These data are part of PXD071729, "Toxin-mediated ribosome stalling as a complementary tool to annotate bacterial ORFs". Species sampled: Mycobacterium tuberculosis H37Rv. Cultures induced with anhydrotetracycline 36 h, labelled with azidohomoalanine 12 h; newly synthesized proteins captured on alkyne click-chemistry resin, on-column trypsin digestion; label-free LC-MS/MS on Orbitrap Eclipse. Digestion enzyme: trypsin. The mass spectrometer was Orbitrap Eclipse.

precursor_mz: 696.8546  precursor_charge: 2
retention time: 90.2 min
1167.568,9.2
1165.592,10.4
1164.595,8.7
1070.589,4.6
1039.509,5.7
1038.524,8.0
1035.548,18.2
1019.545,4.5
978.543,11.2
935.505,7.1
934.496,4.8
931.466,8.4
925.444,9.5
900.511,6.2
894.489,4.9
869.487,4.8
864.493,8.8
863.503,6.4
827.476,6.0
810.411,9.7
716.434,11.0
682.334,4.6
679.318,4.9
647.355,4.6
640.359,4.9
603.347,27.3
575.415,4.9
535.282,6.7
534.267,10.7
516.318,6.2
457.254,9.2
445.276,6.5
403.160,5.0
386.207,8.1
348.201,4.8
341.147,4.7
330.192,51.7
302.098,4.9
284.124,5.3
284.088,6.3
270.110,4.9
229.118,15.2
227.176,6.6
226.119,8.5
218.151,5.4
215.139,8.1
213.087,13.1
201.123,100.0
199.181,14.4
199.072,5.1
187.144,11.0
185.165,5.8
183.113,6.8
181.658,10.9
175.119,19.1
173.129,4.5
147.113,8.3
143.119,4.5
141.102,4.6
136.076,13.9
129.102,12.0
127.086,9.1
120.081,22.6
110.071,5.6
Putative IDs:
1. DIEGDFISANLAK [99%]
Explained intensity: 43%
Organism: Mycobacterium tuberculosis
Order taken from the database: D1-I2, N10-L11
Peak annotations: 147.113 [y(1)] | 218.151 [y(2)] | 445.276 [y(4)] | 516.318 [y(5)] | 603.347 [y(6)] | 716.434 [y(7)] | 863.503 [y(8)] | 978.543 [y(9)] | 1035.548 [y(10)] | 1164.595 [y(11)] | 229.118 [b(2)] | 129.102 [y(1)-H2O] | 201.123 [a(2)] | 284.088 [internal-EGD-H2O] | 302.098 [internal-EGD] | 386.207 [internal-ISAN] | 120.081 [F immonium] | 1165.592 [y(11) iso1]